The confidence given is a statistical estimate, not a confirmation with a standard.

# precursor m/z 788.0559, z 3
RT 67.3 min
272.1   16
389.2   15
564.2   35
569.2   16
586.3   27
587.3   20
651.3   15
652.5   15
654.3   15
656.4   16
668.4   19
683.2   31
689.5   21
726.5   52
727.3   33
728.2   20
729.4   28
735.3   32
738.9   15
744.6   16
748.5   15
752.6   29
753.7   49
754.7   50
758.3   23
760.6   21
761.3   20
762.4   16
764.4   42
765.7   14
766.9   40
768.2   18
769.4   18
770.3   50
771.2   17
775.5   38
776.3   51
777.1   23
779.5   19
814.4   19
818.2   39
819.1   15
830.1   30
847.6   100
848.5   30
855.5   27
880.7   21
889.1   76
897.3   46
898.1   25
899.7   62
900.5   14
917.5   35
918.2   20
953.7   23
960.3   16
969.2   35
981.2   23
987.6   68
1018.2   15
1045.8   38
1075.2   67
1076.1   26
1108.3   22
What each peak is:
* 389.2 = y3
* 830.1 = y7
* 1075.2 = y9
* 652.5 = y11++
* 776.3 = y13++
* 889.1 = y15++
* 969.2 = y16++
* 586.3 = b5
* 683.2 = b6
* 766.9 = b13++
* 987.6 = b17++
* 1108.3 = b19++
* 1076.1 = y9 isotope
Possible peptides:
1. VNVLC[Carbamidomethyl]PEFVQTNMAEQINQK - 0.90
Mass error: +0.1 ppm | Share of listed intensity explained: 26% | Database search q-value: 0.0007 | Order not shown by the fragments: V1-L4, F8-V9, Q10-T11, N12-M13, A14-I17, N18-Q19

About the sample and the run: Proteolytic enzyme: trypsin. Fragmentation technique: CID. MS2 resolution: low (0.5 m/z tolerance).